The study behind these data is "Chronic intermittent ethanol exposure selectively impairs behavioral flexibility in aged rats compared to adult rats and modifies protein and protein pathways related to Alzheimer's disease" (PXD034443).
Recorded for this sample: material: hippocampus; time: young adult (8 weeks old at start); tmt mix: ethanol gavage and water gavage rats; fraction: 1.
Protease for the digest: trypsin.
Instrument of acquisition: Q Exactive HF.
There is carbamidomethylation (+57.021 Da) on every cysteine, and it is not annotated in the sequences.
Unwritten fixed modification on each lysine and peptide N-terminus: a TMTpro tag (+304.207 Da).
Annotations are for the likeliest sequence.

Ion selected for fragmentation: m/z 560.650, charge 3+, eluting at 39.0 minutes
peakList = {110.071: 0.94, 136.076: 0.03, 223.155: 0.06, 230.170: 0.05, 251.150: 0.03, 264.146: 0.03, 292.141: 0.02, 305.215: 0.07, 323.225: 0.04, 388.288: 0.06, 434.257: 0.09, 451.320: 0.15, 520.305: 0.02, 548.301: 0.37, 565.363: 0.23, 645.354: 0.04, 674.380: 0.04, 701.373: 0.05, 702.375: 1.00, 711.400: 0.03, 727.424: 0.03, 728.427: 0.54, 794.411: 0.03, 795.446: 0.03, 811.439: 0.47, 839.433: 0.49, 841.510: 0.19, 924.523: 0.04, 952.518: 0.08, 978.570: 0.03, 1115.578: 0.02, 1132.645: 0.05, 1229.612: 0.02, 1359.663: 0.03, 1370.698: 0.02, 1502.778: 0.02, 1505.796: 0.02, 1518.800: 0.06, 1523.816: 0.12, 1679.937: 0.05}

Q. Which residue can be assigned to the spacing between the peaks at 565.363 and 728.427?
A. The spacing of 163.064 matches tyrosine (Y), whose residue mass is 163.063.

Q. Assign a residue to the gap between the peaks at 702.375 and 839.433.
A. The observed gap, 137.058, agrees with the residue mass of histidine (H), 137.059.

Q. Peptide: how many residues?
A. Its length is 9 residues.

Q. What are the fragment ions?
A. 702.375: b4 | 110.071: imm. H | 728.427: y3 | 839.433: b5 | 811.439: a5 | 548.301: b2 | 565.363: y2 | 841.510: y4 | 451.320: y1 | 434.257: b1 | 952.518: b6 | 305.215: intact tag | 223.155: internal-HI-CO | 1132.645: y7 | 1679.937: precursor | 674.380: a4 | 924.523: a6 | 645.354: b3 | 251.150: internal-HI | 136.076: imm. Y | 978.570: y5 | 711.400: y3-NH3 | 292.141: internal-PGH | 1115.578: b7 | 520.305: a2

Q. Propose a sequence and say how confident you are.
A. ENPGHIYNK
Chance of being right: 99%

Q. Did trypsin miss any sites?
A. Missed sites: 0.

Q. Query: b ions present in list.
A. b1, b2, b3, b4, b5, b6 and b7.

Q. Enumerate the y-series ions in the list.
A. y1, y2, y3, y4, y5 and y7.

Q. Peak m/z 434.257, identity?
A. The annotation at m/z 434.257 is b1, which stands for the first residue (E), charge 1+.